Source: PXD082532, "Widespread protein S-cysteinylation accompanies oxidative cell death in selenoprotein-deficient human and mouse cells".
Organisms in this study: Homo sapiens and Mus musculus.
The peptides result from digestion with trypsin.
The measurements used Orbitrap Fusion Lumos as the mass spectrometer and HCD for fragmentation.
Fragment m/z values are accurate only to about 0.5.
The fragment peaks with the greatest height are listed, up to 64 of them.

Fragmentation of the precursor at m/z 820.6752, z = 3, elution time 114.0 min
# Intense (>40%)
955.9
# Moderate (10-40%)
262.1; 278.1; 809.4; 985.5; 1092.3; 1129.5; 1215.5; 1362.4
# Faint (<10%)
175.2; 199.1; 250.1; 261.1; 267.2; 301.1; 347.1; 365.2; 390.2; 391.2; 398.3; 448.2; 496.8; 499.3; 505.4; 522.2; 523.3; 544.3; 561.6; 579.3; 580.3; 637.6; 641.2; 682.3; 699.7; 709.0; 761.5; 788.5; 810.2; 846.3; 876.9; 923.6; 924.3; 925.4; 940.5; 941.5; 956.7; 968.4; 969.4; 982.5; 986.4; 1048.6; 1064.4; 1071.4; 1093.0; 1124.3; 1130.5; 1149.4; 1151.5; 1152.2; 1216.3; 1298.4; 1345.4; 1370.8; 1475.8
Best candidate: NEGFFLNYLFSGM(ox)DDDGMESR
P(correct): 0.98
Molecular formula: C106H150N26O38S2 | Error: -0.3 ppm | Matched intensity: 29% | Cleavages seen: 14 of 20 | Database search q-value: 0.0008 | From protein: DNA-directed RNA polymerase I subunit RPA1 (POLR1A, O95602) | Position in protein: 271-291 | Order not shown by the fragments: N1-G3, F5-L6, N7-Y8, S11-G12
Explained peaks:
175.2,y1+
262.1,y2+
301.1,b3+
391.2,y3+
448.2,b4+
522.2,y4+
579.3,y5+
809.4,y7+
810.2,y7+ isotope
876.9,y15++
924.3,y8+
968.4,b8-NH3+
969.4,b8-NH3+ isotope
985.5,b8+
986.4,b8+ isotope
1071.4,y9+
1215.5,y11+
1216.3,y11+ isotope
1362.4,y12+